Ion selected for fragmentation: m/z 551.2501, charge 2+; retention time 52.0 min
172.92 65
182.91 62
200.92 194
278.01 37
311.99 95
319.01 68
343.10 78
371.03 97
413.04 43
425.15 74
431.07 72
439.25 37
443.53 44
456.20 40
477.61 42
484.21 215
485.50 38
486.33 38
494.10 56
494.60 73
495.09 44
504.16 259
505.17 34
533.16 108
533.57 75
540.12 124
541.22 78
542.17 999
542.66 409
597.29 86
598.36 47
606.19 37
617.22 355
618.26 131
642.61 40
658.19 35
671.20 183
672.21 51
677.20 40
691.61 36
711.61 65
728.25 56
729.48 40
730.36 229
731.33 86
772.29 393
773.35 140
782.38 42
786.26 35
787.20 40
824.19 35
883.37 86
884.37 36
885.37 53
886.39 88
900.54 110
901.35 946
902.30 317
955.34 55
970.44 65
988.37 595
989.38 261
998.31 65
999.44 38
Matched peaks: {"278.01": "y2 +MK", "425.15": "y3 +F", "540.12": "y4 +D", "671.20": "y5 +M", "772.29": "y6 +T", "901.35": "y7 +E", "988.37": "y8 +S", "494.60": "y8(2+)", "200.92": "b2 +IS", "431.07": "b4 +ET", "677.20": "b6 +MD", "824.19": "b7 +F", "955.34": "b8 +M", "883.37": "y7-H2O", "970.44": "y8-H2O", "311.99": "b3-H2O", "413.04": "b4-H2O", "542.17": "precursor-H2O(2+)", "672.21": "y5 13C", "773.35": "y6 13C", "902.30": "y7 13C", "989.38": "y8 13C"}
Top candidate: ISETMDFMK
Match confidence: 0.99
Alternatives: n/a
PTMs: none | Chemical formula: C47H76N10O16S2 | Error: -2.3 ppm | Matched intensity: 57% | Measured neutral mass: 1100.486 Da | Stretches of unproven order: none

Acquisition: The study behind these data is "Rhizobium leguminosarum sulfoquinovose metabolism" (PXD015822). The sample was obtained from Rhizobium cf. leguminosarum. Experimental condition: material: whole cell lysate; treatment: sulfoquinovose. Proteins were cut into peptides with trypsin. Recorded with CID fragmentation (instrument: LTQ Orbitrap Elite). Fragments were measured at unit resolution, so match them within 0.5 m/z.